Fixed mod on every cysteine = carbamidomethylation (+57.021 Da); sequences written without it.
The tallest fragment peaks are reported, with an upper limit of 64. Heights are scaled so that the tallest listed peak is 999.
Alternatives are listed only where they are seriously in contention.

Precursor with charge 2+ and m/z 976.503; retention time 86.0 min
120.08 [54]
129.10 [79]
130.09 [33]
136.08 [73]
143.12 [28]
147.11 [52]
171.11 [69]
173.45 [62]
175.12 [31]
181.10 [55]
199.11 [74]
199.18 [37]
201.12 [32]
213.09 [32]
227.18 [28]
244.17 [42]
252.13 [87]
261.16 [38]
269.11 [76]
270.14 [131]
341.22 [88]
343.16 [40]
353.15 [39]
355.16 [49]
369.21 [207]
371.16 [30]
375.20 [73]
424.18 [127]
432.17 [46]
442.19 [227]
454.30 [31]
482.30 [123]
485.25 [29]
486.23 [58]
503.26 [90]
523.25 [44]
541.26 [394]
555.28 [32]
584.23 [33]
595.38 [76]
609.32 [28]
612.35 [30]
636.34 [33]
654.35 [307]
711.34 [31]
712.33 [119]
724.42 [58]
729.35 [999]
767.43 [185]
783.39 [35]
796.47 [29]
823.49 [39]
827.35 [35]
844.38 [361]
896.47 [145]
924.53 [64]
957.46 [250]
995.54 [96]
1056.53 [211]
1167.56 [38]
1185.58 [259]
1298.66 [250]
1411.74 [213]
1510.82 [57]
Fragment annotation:
| m/z | ion |
|---|---|
| 129.10 | y1-H2O |
| 130.09 | y1-NH3 |
| 143.12 | internal-AV-CO |
| 147.11 | y1 |
| 171.11 | internal-AV |
| 181.10 | internal-PT-H2O |
| 199.11 | internal-PT |
| 199.18 | internal-LL-CO |
| 213.09 | internal-DP |
| 227.18 | internal-LL |
| 252.13 | internal-PTA-H2O |
| 261.16 | y2 |
| 270.14 | internal-PTA |
| 343.16 | a4 |
| 353.15 | b4-H2O |
| 355.16 | internal-PEQ |
| 369.21 | internal-PTAV |
| 371.16 | b4 |
| 375.20 | y3 |
| 424.18 | b5-H2O |
| 442.19 | b5 |
| 482.30 | internal-PTAVL |
| 485.25 | y4-H2O |
| 486.23 | y4-NH3 |
| 503.26 | y4 |
| 523.25 | b6-H2O |
| 541.26 | b6 |
| 595.38 | internal-PTAVLL |
| 636.34 | b7-H2O |
| 654.35 | b7 |
| 711.34 | y6-H2O |
| 712.33 | y6-NH3 |
| 729.35 | y6 |
| 767.43 | b8 |
| 827.35 | y7-NH3 |
| 844.38 | y7 |
| 896.47 | b9 |
| 957.46 | y8 |
| 995.54 | b10 |
| 1056.53 | y9 |
| 1167.56 | y10-H2O |
| 1185.58 | y10 |
| 1298.66 | y11 |
| 1411.74 | y12 |
| 1510.82 | y13 |
Possible sequences:
#1 GDPTAVLLEVLDPEQNNK (0.99)
Modified residues: none
Theoretical neutral mass: 1950.9898 Da
Share of listed intensity explained: 87%
Protein match: Lon protease (lon, A0AA86AM78)
Protein positions: 444-461
Neutral mass: 1950.991 Da
Residues the ladder does not order: G1-T4, P13-E14

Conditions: Species in the dataset: Sulfurospirillum multivorans and Sulfurospirillum cavolei NBRC 109482. Sample conditions: material: cells; extract: crude extract, short SDS gel cleanup. Digestion was done with trypsin. Spectra were acquired by HCD fragmentation; the instrument was Orbitrap Fusion.